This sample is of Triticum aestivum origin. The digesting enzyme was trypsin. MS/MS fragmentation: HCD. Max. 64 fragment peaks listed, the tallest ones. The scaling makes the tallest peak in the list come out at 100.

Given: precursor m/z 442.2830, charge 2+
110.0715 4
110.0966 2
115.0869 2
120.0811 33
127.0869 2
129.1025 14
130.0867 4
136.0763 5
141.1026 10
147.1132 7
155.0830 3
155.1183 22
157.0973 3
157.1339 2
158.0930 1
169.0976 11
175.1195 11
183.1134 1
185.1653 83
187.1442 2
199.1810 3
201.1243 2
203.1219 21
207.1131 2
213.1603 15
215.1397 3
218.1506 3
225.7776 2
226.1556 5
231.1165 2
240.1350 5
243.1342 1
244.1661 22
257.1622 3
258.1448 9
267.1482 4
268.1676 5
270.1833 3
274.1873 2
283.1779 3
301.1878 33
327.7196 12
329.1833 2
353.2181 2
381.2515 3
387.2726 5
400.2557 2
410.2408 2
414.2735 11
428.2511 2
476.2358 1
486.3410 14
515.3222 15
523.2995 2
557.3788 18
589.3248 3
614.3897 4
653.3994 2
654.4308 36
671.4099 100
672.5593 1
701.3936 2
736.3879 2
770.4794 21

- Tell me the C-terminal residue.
  K, that is, lysine.

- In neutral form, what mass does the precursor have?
  882.551 Da, where the mass equals 2 times (m/z − 1.00728).

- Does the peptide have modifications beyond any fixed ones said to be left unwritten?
  Modifications to report: none.

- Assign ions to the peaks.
  127.0869 int(GP-CO); 129.1025 y1-H2O; 130.0867 y1-NH3; 147.1132 y1; 155.0830 int(GP); 157.0973 int(VG); 183.1134 int(VT-H2O); 185.1653 a2; 187.1442 int(TL-CO); 201.1243 int(VT); 213.1603 b2; 215.1397 int(TL); 226.1556 y2-H2O; 240.1350 int(GVT-H2O); 244.1661 y2; 258.1448 int(GVT); 268.1676 int(LGP); 270.1833 b3; 283.1779 y3-H2O; 301.1878 y3; 414.2735 y4; 515.3222 y5; 614.3897 y6; 653.3994 y7-H2O; 671.4099 y7; 770.4794 y8

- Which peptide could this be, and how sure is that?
  #1 LVGVTLGPK (0.99)

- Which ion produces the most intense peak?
  m/z 671.4099 corresponds to y7, i.e. the last 7 residues (GVTLGPK), charge 1+.